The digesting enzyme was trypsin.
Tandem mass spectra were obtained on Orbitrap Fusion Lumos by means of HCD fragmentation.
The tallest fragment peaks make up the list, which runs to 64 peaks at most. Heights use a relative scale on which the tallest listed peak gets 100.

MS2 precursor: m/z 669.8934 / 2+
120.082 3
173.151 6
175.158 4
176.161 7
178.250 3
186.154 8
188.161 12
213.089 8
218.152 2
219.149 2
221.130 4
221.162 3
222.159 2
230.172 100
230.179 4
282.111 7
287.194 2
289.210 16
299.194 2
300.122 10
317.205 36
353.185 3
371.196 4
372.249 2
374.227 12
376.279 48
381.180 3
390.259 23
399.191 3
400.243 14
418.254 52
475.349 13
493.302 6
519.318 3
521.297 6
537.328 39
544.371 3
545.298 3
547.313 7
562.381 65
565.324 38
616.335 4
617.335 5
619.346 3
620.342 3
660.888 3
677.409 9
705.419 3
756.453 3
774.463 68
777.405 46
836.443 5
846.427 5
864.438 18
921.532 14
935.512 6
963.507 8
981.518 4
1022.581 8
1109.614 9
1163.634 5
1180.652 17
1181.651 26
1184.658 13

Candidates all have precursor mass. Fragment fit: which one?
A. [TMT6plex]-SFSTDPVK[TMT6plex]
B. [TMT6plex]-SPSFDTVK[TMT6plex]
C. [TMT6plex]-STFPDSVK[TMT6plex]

[TMT6plex]-STFPDSVK[TMT6plex], listed as C. The b and y ion matches total 6 for A, 6 for B and 13 for C.

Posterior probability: 99%
Peak annotations:
376.279 → y1
475.349 → y2
562.381 → y3
677.409 → y4
774.463 → y5
921.532 → y6
1022.581 → y7
317.205 → b1
418.254 → b2
565.324 → b3
777.405 → b5
864.438 → b6
963.507 → b7
544.371 → y3-H2O
756.453 → y5-H2O
400.243 → b2-H2O
547.313 → b3-H2O
846.427 → b6-H2O
289.210 → a1
390.259 → a2
537.328 → a3
836.443 → a6
935.512 → a7
660.888 → prec-H2O^2
213.089 → internal PD
282.111 → internal PDS-H2O
300.122 → internal PDS
399.191 → internal PDSV
120.082 → imm(F)
230.172 → whole tag